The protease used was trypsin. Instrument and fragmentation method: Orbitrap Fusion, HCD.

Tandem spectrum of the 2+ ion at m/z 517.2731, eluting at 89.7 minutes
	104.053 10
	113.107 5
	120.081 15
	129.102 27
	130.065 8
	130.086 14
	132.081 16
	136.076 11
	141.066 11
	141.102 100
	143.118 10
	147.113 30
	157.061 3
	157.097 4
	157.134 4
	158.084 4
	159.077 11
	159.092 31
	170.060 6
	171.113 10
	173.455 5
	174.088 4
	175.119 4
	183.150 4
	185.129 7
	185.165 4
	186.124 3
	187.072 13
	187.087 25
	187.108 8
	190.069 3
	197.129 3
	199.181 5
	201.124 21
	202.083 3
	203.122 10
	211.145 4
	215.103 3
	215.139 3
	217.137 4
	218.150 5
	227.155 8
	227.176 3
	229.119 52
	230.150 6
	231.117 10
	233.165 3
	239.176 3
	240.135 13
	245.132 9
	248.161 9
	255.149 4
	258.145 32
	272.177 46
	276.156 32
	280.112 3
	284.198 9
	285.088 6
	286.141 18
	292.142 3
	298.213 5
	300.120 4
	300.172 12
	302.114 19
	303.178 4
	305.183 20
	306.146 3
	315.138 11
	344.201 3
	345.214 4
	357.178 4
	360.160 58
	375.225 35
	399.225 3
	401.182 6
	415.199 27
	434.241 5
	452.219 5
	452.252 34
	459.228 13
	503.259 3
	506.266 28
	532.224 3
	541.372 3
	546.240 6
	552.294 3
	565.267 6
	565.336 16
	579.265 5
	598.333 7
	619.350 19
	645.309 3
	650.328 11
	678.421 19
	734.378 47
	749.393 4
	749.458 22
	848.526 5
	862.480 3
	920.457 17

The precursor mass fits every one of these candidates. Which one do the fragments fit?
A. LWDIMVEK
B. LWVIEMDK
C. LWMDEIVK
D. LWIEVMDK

A

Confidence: high, 99%
Annotated peaks: 147.113 = y1; 276.156 = y2; 375.225 = y3; 506.266 = y4; 619.350 = y5; 734.378 = y6; 920.457 = y7; 300.172 = b2; 415.199 = b3; 129.102 = y1-H2O; 130.086 = y1-NH3; 258.145 = y2-H2O; 452.219 = y7-NH3²⁺; 272.177 = a2; 344.201 = int. IMV; 360.160 = int. DIM; 459.228 = int. DIMV; 546.240 = int. WDIM; 104.053 = imm. M; 159.092 = imm. W
Likely also present: ADVALIFGTK, charge 2, m/z 517.80; its peaks: 187.072 = b2; 248.161 = y2; 286.141 = b3; 305.183 = y3; 357.178 = b4; 452.252 = y4; 565.336 = y5; 678.421 = y6; 749.458 = y7; 848.526 = y8